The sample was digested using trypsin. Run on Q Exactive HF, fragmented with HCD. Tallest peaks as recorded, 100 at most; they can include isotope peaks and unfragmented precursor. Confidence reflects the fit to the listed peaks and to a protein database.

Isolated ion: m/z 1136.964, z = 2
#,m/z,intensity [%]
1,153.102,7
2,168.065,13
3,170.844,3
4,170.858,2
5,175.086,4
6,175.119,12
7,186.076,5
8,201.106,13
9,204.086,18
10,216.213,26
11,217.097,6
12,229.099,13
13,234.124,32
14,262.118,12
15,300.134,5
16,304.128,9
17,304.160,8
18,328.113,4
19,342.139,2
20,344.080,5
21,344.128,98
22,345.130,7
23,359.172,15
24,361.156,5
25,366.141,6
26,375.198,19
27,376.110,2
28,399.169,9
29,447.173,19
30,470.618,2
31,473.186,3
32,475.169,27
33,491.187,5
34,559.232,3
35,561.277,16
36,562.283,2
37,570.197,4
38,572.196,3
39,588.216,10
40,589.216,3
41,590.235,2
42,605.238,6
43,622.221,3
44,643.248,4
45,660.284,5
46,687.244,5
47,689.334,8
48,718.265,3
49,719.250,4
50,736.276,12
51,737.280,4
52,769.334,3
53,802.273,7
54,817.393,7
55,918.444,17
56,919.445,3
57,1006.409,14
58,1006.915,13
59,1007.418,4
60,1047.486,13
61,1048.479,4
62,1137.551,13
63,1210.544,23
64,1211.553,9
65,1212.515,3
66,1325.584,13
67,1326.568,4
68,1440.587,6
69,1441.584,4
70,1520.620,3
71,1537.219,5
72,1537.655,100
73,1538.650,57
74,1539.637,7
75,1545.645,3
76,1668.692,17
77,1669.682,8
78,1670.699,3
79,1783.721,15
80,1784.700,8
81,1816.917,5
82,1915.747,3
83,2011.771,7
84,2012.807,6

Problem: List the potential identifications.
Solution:
  NFPMDMPDDYETQQWAER 0.99

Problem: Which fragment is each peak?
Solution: {"175.12": "y1", "201.11": "int PM-CO", "229.10": "int PM", "234.12": "a2", "262.12": "b2", "304.16": "y2", "328.11": "int PDD", "342.14": "b3-NH3", "344.13": "int PMD", "345.13": "int PMD isotope", "359.17": "b3", "375.20": "y3", "473.19": "b4-NH3", "475.17": "int PMDM", "561.28": "y4", "562.28": "y4 isotope", "588.22": "b5-NH3", "589.22": "b5-NH3 isotope", "605.24": "b5", "687.24": "int PMDMPD", "689.33": "y5", "718.27": "b6-H2O", "719.25": "b6-NH3", "736.28": "b6", "737.28": "b6 isotope", "769.33": "y12(2+)", "817.39": "y6", "918.44": "y7", "919.45": "y7 isotope", "1006.41": "y16(2+)", "1006.92": "y16(2+) isotope", "1007.42": "y16(2+) 2nd isotope", "1047.49": "y8", "1210.54": "y9", "1211.55": "y9 isotope", "1325.58": "y10", "1440.59": "y11", "1441.58": "y11 isotope", "1520.62": "y12-NH3", "1537.66": "y12", "1538.65": "y12 isotope", "1668.69": "y13", "1669.68": "y13 isotope", "1670.70": "y13 2nd isotope", "1783.72": "y14"}

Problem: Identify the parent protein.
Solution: Secretogranin-2 (SCG2, P20616), residues 141 to 158.

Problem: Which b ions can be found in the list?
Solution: b2, b3, b5 and b6.

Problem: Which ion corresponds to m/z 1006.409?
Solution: The signal at m/z 1006.409 is annotated y16(2+): the last 16 residues (PMDMPDDYETQQWAER), charge 2+.

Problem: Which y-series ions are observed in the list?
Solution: y1, y2, y3, y4, y5, y6, y7, y8, y9, y10, y11, y12, y13, y14 and y16.